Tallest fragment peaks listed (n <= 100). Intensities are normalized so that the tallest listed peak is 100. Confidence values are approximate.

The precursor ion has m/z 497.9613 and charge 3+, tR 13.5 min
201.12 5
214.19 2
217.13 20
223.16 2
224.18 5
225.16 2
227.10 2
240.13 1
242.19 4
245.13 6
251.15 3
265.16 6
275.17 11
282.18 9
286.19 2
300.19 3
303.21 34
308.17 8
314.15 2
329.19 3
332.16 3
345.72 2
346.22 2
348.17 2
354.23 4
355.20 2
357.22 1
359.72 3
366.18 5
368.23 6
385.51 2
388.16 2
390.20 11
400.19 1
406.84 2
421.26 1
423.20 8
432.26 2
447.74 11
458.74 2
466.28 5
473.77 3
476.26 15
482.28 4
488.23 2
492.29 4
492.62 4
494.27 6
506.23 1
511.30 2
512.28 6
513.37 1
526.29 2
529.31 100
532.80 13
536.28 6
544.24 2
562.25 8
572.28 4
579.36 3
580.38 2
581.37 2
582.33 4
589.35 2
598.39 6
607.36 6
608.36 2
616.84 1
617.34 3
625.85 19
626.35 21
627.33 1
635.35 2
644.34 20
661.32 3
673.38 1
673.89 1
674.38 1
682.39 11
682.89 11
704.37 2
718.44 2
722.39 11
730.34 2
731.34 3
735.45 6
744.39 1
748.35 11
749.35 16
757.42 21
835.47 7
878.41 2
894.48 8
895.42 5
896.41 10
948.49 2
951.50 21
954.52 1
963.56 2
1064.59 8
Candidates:
#1 KLSVIGHLDPEKR - 0.99
Explained intensity: 67%
Backbone bonds with an ion: 11 of 12
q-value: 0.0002
Marked peaks: [(201.12, "int(LS)"), (214.19, "a2"), (223.16, "int(HL-CO)"), (224.18, "b2-H2O"), (225.16, "b2-NH3"), (227.10, "int(PE)"), (242.19, "b2"), (251.15, "int(HL)"), (265.16, "y4(2+)"), (282.18, "int(LSV-H2O)"), (286.19, "y2-NH3"), (300.19, "int(LSV)"), (303.21, "y2"), (308.17, "int(IGH)"), (355.20, "int(PEK)"), (357.22, "int(SVIG)"), (359.72, "b7-NH3(2+)"), (366.18, "int(HLD)"), (368.23, "b7(2+)"), (421.26, "int(IGHL)"), (423.20, "int(GHLD)"), (432.26, "y3"), (447.74, "y7(2+)"), (473.77, "b9-NH3(2+)"), (476.26, "y8(2+)"), (482.28, "b9(2+)"), (492.29, "precursor-NH3(3+)"), (492.62, "precursor-NH3(3+) 13C"), (511.30, "y4-H2O"), (512.28, "y4-NH3"), (529.31, "y4"), (532.80, "y9(2+)"), (581.37, "b6-NH3"), (582.33, "y10(2+)"), (598.39, "b6"), (616.84, "y11-H2O(2+)"), (625.85, "y11(2+)"), (626.35, "y11(2+) 13C"), (644.34, "y5"), (673.38, "y12-H2O(2+)"), (673.89, "y12-H2O(2+) 13C"), (682.39, "y12(2+)"), (682.89, "y12(2+) 13C"), (735.45, "b7"), (757.42, "y6"), (894.48, "y7"), (951.50, "y8"), (963.56, "b9"), (1064.59, "y9")]

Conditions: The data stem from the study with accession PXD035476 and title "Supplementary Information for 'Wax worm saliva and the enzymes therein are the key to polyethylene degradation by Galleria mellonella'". The specimen is from Galleria mellonella. Experimental condition: material: saliva; time: larva; medium: beeswax. Protease used: trypsin. Recorded on Q Exactive HF.